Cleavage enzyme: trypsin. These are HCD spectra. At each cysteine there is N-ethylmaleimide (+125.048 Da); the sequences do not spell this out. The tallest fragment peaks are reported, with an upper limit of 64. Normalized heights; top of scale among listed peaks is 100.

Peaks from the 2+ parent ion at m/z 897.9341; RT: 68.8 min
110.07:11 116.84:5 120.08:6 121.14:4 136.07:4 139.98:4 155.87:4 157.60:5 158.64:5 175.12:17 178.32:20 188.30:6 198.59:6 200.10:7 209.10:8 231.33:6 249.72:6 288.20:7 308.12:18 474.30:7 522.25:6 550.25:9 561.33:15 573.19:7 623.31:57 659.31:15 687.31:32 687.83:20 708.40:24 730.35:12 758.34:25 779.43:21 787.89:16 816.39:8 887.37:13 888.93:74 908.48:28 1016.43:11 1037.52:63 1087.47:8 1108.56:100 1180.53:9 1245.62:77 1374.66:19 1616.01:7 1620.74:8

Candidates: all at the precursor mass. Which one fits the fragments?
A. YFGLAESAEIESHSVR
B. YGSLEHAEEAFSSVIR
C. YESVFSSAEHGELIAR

B fits best. Matched fragment ions of the b and y series: 3 for A, 22 for B and 3 for C.

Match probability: 99%
Explained peaks: 1108.56 = y10 | 1245.62 = y11 | 888.93 = prec-H2O++ | 1037.52 = y9 | 623.31 = y11++ | 687.31 = b6 | 908.48 = y8 | 758.34 = b7 | 708.40 = y6 | 779.43 = y7 | 687.83 = y12++ | 1374.66 = y12 | 308.12 = b3 | 175.12 = y1 | 787.89 = y14++ | 659.31 = a6 | 561.33 = y5 | 730.35 = a7 | 1016.43 = b9 | 110.07 = imm(H) | 550.25 = b5 | 1620.74 = b15 | 816.39 = y15++ | 1087.47 = b10 | 209.10 = int. HA | 474.30 = y4 | 288.20 = y2 | 522.25 = a5 | 120.08 = imm(F) | 136.07 = imm(Y)